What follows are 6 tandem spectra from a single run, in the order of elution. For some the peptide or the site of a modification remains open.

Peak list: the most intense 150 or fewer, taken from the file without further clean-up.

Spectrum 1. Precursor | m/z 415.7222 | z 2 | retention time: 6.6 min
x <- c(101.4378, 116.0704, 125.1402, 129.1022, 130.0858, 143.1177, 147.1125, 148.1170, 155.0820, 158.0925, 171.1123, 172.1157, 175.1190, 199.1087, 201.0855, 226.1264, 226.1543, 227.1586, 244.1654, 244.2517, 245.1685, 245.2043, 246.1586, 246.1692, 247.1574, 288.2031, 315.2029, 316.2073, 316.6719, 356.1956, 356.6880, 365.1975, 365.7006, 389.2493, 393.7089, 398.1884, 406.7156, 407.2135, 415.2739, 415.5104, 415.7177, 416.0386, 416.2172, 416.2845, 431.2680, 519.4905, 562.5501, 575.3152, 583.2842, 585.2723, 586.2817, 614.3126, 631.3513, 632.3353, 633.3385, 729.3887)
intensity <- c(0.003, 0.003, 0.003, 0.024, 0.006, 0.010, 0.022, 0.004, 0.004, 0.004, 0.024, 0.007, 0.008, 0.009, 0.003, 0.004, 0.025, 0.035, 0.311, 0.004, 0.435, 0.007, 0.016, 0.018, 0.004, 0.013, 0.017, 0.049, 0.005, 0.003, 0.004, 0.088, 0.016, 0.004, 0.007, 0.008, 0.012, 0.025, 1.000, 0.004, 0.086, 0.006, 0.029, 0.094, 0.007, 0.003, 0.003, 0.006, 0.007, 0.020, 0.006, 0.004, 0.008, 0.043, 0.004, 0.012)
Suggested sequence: TPGGENKK
Probability correct: 0.80
Other contenders: another sequence or form 0.20
Ions assigned: 365.20: y7(2+) | 632.34: y6 | 129.10: y1-H2O | 171.11: a2 | 147.11: y1 | 365.70: y7(2+) iso1 | 729.39: y7 | 406.72: precursor-H2O(2+) | 199.11: b2 | 583.28: PGGENK internal | 172.12: a2 iso1 | 130.09: y1-NH3 | 575.32: y5 | 316.67: y6(2+) | 389.25: y3 | 633.34: y6 iso1 | 148.12: y1 iso1 | 356.69: y7-NH3(2+) | 356.20: y7-H2O(2+)

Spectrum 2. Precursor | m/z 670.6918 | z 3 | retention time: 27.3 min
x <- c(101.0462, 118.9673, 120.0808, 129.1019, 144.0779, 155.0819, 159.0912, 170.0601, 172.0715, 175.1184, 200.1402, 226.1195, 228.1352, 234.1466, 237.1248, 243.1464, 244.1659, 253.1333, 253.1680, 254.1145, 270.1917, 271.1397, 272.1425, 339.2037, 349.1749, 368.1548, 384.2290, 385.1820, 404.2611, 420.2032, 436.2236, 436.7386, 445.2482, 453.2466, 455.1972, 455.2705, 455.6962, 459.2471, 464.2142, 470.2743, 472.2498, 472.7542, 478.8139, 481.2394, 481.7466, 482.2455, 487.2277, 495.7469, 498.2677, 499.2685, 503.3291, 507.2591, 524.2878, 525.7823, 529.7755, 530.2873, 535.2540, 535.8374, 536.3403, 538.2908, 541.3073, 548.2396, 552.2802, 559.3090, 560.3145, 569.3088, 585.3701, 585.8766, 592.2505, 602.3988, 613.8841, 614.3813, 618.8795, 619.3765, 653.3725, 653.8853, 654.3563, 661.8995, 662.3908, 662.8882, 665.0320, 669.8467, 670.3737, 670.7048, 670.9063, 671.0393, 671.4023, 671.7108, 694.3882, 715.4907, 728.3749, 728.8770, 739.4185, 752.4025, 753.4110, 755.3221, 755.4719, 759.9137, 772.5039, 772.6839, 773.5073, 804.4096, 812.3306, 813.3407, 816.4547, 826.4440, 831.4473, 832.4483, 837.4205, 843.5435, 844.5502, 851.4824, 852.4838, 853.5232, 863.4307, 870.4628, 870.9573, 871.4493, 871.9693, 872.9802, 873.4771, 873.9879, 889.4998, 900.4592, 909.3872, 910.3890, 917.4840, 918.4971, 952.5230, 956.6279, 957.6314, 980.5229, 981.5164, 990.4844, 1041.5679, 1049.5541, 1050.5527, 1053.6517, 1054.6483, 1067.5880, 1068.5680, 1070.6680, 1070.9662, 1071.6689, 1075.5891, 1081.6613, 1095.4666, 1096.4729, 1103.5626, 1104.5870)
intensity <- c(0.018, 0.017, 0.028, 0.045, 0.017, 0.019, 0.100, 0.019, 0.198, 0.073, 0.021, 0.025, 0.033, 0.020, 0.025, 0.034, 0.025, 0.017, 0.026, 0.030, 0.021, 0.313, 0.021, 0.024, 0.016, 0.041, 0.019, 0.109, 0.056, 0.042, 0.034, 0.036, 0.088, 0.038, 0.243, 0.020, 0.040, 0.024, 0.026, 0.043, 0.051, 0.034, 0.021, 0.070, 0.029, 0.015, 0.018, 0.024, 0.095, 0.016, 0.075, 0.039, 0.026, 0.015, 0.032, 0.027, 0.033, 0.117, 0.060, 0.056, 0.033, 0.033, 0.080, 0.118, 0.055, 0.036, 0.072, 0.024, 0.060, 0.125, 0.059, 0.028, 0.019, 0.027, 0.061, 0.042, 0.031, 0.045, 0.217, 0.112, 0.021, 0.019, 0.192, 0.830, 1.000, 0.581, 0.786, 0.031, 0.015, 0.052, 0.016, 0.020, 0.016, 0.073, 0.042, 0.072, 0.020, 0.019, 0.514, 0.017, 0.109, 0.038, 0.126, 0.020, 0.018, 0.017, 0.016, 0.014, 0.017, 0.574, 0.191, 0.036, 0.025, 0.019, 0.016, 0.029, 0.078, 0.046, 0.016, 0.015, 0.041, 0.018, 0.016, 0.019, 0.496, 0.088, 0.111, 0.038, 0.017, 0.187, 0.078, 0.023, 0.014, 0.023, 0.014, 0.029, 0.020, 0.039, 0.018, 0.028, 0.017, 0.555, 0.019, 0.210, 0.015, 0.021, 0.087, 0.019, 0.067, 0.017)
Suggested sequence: none found
Some peaks fit a peptide that may have been co-isolated: NGVNLAGLVVTKR (2+), giving 172.07: b2 | 175.12: y1 | 271.14: b3 | 385.18: b4 | 404.26: y3 | 498.27: b5 | 503.33: y4 | 602.40: y5 | 772.50: y7 | 843.54: y8 | 956.63: y9 | 1070.67: y10

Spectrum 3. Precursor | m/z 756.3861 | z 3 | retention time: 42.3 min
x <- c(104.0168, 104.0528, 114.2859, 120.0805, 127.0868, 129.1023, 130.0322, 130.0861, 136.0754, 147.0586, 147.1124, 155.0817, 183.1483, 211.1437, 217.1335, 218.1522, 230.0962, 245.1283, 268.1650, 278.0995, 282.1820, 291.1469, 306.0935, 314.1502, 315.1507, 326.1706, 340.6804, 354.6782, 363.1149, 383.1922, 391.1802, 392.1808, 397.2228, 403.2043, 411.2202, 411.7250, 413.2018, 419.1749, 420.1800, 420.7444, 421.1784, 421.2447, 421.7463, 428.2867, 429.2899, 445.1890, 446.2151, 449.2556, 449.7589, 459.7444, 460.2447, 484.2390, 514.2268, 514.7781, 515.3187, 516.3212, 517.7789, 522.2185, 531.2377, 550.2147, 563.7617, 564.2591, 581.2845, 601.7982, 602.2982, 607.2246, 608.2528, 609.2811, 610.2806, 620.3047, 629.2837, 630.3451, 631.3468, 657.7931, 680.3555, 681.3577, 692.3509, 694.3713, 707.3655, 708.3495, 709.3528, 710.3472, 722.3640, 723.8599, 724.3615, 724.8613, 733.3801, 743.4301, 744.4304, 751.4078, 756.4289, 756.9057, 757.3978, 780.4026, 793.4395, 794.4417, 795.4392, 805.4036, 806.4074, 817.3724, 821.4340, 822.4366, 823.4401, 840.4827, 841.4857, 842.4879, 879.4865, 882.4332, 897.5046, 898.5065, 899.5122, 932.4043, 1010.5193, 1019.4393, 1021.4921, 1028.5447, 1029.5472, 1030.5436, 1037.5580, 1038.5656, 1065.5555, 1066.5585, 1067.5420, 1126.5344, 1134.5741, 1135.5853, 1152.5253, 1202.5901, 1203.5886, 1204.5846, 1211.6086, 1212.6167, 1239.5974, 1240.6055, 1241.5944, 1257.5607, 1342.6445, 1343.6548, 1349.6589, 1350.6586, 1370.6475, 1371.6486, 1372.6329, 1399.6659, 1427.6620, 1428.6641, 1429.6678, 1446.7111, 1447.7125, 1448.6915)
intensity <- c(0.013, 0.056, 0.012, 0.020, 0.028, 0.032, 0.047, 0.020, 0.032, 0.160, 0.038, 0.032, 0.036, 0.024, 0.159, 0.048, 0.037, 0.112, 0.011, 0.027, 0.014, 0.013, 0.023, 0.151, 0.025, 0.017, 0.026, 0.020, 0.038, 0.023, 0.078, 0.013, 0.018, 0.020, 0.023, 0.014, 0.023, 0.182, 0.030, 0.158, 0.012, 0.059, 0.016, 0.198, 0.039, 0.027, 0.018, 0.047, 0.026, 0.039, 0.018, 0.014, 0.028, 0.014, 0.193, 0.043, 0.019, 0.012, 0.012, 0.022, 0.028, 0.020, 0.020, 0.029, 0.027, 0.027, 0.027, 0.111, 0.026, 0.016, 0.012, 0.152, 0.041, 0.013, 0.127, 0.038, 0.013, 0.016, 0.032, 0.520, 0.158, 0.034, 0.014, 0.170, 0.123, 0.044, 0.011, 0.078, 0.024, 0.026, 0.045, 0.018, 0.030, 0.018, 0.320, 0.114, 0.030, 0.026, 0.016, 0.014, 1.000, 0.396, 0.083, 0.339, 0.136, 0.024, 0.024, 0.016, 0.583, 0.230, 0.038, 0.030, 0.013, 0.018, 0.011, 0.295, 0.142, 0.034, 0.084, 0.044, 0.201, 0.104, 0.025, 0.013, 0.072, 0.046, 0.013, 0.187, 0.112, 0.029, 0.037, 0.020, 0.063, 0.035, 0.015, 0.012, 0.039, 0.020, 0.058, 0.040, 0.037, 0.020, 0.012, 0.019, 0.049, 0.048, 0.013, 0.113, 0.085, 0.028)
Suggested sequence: no confident match

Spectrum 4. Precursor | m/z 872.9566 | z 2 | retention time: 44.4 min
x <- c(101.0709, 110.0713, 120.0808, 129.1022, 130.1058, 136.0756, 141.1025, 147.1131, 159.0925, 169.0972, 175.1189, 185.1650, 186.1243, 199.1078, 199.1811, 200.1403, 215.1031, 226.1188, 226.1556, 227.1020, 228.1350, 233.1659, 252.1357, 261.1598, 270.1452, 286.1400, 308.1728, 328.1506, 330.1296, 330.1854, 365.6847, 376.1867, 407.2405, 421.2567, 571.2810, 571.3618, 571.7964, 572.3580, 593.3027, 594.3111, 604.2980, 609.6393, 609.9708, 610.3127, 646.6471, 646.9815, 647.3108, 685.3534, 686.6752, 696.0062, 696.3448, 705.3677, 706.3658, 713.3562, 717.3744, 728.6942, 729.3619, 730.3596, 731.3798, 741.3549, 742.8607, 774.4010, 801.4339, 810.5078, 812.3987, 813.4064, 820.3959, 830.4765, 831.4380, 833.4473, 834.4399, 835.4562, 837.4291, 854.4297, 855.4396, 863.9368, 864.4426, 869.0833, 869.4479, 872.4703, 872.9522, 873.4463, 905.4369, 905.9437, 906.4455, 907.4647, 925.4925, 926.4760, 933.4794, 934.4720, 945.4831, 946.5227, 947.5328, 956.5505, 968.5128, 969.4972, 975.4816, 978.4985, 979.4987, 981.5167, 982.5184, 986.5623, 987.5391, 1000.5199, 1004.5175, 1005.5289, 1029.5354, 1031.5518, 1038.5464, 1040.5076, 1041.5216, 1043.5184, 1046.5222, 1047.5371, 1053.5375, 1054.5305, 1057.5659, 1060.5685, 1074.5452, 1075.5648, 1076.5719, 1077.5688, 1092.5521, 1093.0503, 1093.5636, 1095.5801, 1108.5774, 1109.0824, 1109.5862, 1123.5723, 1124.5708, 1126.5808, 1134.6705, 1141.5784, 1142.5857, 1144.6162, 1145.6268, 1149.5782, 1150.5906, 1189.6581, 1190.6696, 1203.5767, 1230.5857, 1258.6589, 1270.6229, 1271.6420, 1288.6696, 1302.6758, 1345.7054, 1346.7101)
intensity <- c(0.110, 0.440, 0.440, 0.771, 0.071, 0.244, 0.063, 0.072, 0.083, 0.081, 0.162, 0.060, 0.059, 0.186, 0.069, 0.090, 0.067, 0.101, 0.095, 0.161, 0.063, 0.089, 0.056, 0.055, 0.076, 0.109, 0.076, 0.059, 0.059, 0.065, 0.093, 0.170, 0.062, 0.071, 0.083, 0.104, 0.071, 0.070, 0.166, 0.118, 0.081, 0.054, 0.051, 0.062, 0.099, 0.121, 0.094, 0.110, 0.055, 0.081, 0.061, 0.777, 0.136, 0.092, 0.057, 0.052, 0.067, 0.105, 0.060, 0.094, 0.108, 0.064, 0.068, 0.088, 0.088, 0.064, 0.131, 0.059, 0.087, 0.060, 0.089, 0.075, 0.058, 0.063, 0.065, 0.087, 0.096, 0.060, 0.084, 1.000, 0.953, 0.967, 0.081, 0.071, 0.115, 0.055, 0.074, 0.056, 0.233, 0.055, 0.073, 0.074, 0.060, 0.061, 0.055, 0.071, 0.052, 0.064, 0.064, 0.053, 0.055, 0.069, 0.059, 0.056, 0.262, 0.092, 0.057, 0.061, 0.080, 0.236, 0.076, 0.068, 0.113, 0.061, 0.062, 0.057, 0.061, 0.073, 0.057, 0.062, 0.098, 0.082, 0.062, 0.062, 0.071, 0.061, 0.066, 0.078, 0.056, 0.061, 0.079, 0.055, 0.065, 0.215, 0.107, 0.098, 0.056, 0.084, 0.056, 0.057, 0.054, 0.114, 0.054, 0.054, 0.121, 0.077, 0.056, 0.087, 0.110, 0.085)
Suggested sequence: no peptide assigned

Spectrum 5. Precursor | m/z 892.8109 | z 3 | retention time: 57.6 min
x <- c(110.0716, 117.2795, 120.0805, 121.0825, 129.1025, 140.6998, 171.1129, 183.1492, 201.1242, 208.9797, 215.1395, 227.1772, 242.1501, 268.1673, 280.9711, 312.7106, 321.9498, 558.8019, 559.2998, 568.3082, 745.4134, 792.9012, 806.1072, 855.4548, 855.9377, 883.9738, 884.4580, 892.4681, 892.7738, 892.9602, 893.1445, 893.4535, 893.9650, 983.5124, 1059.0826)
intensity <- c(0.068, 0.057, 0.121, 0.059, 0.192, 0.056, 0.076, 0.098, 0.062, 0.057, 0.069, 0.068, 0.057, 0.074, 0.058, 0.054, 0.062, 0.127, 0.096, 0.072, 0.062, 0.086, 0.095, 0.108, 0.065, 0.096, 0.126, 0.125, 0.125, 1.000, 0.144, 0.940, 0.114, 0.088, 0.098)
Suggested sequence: unknown

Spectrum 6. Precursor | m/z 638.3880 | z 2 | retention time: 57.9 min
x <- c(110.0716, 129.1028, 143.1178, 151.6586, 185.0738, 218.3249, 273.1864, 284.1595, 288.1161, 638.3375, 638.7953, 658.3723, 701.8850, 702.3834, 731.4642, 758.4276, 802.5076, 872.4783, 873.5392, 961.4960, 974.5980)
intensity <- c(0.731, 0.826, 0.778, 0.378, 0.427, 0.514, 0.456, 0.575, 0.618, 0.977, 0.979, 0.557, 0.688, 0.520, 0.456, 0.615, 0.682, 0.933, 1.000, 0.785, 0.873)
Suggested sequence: none found

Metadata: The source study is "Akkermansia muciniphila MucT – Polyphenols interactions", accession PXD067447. Sample organism: Akkermansia muciniphila ATCC BAA-835. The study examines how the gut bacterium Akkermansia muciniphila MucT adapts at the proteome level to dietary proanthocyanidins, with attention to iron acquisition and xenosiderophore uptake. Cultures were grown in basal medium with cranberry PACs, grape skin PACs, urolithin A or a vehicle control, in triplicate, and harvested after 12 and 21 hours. Experimental condition: strain: MucT (ATCC BAA-835); material: cells; medium: basal medium; treatment: vehicle control; time: 21 h. The proteins were cleaved with trypsin. Run on Orbitrap Exploris 480, fragmented with HCD.